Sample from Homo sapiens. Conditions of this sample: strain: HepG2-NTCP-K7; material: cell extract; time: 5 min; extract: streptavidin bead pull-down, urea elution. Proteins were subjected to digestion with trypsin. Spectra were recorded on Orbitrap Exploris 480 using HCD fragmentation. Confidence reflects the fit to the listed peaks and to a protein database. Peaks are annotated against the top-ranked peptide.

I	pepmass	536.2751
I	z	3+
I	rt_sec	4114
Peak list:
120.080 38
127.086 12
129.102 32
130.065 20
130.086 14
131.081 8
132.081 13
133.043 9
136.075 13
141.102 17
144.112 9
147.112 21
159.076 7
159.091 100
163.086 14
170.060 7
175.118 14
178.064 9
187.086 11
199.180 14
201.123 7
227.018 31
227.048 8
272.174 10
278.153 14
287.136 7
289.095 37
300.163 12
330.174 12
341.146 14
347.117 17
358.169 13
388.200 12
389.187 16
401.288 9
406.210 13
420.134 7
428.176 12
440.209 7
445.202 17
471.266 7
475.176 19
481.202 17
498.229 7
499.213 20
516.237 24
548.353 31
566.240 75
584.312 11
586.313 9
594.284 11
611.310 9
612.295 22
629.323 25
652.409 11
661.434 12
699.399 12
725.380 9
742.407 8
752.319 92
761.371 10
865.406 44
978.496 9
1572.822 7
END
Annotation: 147.112: y1 | 278.153: y2 | 406.210: y3 | 566.240: y4 | 752.319: y5 | 865.406: y6 | 978.496: y7 | 159.076: b2 | 330.174: b3 | 445.202: b4 | 516.237: b5 | 629.323: b6 | 742.407: b7 | 129.102: y1-18 | 130.086: y1-17 | 388.200: y3-18 | 389.187: y3-17 | 428.176: b4-17 | 498.229: b5-18 | 499.213: b5-17 | 611.310: b6-18 | 612.295: b6-17 | 725.380: b7-17 | 131.081: a2 | 287.136: int K(+43.01)D | 289.095: int C(+57.02)Q | 347.117: int WC(+57.02) | 358.169: int AK(+43.01)D | 420.134: int C(+57.02)QM | 475.176: int WC(+57.02)Q | 133.043: Imm-C(cam) | 159.091: Imm-W
Rank 1: SAK(+43.01)DALLLWC(+57.02)QMK
Estimated probability: 80%
Close rivals: (+43.01)-SAKDALLLWC(+57.02)QMK 10%